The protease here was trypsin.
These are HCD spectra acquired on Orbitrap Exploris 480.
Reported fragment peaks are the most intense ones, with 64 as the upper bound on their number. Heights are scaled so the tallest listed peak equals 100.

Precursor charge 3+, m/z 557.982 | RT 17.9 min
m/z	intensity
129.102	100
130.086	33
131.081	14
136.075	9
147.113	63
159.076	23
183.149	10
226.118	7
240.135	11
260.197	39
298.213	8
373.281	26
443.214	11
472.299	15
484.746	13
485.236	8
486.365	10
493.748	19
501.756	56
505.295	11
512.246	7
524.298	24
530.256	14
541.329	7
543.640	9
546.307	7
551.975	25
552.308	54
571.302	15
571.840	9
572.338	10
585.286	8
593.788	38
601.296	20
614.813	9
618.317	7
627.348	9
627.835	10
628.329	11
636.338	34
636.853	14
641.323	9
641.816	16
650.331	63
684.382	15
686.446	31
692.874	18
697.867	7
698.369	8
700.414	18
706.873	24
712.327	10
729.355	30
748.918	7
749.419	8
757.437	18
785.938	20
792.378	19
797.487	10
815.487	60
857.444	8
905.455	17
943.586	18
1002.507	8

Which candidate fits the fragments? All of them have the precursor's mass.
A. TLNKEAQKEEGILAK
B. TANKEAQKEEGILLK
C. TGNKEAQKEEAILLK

C = TGNKEAQKEEAILLK. Per candidate, the matched b and y ions number 3 for A, 8 for B and 21 for C.

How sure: very strong
Peak assignments:
mz,ion
129.102,y1-H2O
130.086,y1-NH3
131.081,a2
147.113,y1
159.076,b2
260.197,y2
298.213,internal AIL
373.281,y3
443.214,internal EEAI
472.299,y8++
484.746,b9-H2O++
485.236,b9-NH3++
486.365,y4
493.748,b9++
512.246,b5-H2O
524.298,y14+++
530.256,b5
551.975,parent-H2O+++
552.308,parent-NH3+++
571.840,y10++
572.338,y10++ 13C
593.788,b11++
601.296,b6
641.323,b12-H2O++
641.816,b12-NH3++
650.331,b12++
686.446,y6
697.867,b13-H2O++
698.369,b13-H2O++ 13C
700.414,y12++
706.873,b13++
712.327,b7-NH3
729.355,b7
748.918,y13-NH3++
749.419,y13-NH3++ 13C
757.437,y13++
785.938,y14++
815.487,y7
857.444,b8
943.586,y8